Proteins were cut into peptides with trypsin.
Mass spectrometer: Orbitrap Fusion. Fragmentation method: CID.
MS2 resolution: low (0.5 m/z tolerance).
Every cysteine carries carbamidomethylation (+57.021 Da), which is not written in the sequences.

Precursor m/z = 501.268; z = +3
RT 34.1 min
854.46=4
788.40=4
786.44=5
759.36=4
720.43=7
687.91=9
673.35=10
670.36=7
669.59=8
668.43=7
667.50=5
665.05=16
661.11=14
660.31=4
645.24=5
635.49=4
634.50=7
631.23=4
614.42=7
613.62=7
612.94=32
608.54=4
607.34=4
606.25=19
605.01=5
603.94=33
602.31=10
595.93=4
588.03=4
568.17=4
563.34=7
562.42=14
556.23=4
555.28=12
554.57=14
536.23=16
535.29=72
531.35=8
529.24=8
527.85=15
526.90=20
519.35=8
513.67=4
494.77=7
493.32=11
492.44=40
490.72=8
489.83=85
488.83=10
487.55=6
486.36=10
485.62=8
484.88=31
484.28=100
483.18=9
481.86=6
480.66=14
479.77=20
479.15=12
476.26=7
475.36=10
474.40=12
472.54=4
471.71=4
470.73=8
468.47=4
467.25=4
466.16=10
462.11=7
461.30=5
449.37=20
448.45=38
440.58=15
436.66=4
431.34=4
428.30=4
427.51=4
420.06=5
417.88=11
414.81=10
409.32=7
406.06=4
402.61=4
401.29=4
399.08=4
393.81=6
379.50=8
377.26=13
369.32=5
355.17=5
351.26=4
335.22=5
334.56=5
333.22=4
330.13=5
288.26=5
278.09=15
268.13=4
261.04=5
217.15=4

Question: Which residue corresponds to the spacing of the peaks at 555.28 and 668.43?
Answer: Observed difference: 113.15. Matching residue: leucine or isoleucine (L/I). Residue mass: 113.08.

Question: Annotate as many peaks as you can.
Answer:
y3	377.26
y4	448.45
y5	535.29
y6	606.25
y7	720.43
y8 2+	417.88
y9 2+	474.40
y13 2+	673.35
b5	555.28
b5 2+	278.09
b6	668.43
b4 or b9 2+	484.28
y5 isotope	536.23
b5 isotope	556.23
y6 isotope	607.34

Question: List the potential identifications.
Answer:
* RIDVALNNASASDR (confidence 99%)

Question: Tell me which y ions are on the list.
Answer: y3, y4, y5, y6, y7, y8, y9 and y13.

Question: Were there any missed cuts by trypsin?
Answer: Yes, 1; the enzyme did not cut after R1.

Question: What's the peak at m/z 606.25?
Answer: What appears at m/z 606.25 is y6, namely the last 6 residues (ASASDR), charge 1+.

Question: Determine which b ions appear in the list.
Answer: b5 and b6.